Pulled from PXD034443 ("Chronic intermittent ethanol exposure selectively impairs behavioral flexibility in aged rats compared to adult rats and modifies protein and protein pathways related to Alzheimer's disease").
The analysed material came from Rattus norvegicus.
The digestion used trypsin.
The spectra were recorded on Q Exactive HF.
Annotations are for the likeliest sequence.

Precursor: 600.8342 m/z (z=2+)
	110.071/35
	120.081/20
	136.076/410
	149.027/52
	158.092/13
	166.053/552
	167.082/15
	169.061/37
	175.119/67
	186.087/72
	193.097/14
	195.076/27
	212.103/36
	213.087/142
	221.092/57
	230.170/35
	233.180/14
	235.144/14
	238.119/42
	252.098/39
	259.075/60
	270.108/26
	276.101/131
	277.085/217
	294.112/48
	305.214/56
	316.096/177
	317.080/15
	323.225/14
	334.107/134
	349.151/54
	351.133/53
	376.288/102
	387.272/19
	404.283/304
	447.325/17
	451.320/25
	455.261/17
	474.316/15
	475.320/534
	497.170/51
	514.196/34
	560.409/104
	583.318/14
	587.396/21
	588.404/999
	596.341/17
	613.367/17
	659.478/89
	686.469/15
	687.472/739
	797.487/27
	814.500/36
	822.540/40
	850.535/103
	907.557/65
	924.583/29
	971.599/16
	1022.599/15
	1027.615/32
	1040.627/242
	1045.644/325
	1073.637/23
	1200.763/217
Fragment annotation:
immonium Y 136.08
int(GQ-CO) 158.09
y(1) 166.05
int(GQ) 186.09
int(YG-CO) 193.10
int(YG) 221.09
y(2)-H2O 276.10
y(2)-NH3 277.09
y(2) 294.11
whole tag 305.21
y(3)-NH3 334.11
int(YGQ) 349.15
y(3) 351.13
a(1) 376.29
b(1) 404.28
a(2) 447.33
b(2) 475.32
y(4)-NH3 497.17
y(4) 514.20
a(3) 560.41
b(3) 588.40
a(4) 659.48
b(4) 687.47
a(5) 822.54
b(5) 850.54
b(6) 907.56
Assignment: (+304.21)-VALVYGQM(+15.99)
Assignment confidence: 99%
Molecular formula: C48[13C]7H90N10[15N]2O15S
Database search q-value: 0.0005
Neutral mass: 1199.654 Da
Peptide ends: one end was not made by the enzyme
Order not fixed by the main ion series: none